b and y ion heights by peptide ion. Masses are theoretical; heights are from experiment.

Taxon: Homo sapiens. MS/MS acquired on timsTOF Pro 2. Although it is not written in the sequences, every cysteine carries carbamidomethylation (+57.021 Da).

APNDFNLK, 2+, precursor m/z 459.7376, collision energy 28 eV
374.240 134 y3
398.167 64 b4
521.308 176 y4
545.235 59 b5
636.335 324 y5
659.278 74 b6
750.378 999 y6
847.431 118 y7

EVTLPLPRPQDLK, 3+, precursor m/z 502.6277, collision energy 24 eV
260.197 352 y2
427.248 659 y7++
483.790 749 y8++
532.317 999 y9++
588.859 301 y10++
639.382 461 y11++
853.489 557 y7
1063.626 359 y9
1131.652 135 b10

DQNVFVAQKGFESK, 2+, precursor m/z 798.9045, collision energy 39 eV
244.093 367 b2
358.136 415 b3
457.204 999 b4
510.256 401 y4
567.277 421 y5
604.273 408 b5
695.372 517 y6
703.341 462 b6
774.378 584 b7
823.431 646 y7
894.468 517 y8
902.437 496 b8
993.536 571 y9
1030.532 204 b9
1087.553 163 b10
1140.605 571 y10
1234.621 75 b11
1239.673 143 y11
1353.716 156 y12
1363.664 163 b12

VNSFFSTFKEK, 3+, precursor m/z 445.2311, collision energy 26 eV
551.319 370 y4
652.366 999 y5
739.398 814 y6
783.367 518 b7
886.467 777 y7
1033.535 321 y8
1120.567 160 y9

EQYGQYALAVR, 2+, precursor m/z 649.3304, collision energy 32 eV
258.108 52 b2
274.187 132 y2
345.224 159 y3
421.172 144 b3
458.309 239 y4
529.346 196 y5
606.252 176 b5
692.409 244 y6
769.315 92 b6
820.468 422 y7
840.352 157 b7
877.489 619 y8
1040.552 999 y9

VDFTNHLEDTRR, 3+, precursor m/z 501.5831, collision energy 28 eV
362.171 269 b3
395.214 447 y6++
432.268 365 y3
463.219 86 b4
463.744 653 y7++
520.765 672 y8++
547.295 317 y4
571.289 999 y9++
644.823 567 y10++
664.815 197 b11++
702.337 528 y11++
714.321 101 b6
789.421 96 y6
956.447 264 b8
1071.474 235 b9

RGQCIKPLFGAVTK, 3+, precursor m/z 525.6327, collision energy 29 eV
342.188 360 b3
347.229 299 y3
416.750 333 y8++
475.287 265 y5
477.271 435 b8++
480.797 428 y9++
502.219 890 b4
614.835 428 b11++
615.303 584 b5
622.356 992 y6
664.369 564 b12++
709.895 666 y13++
735.440 285 y7
743.398 999 b6
832.493 619 y8
953.535 190 b8
960.588 163 y9
1073.672 170 y10
1228.662 333 b11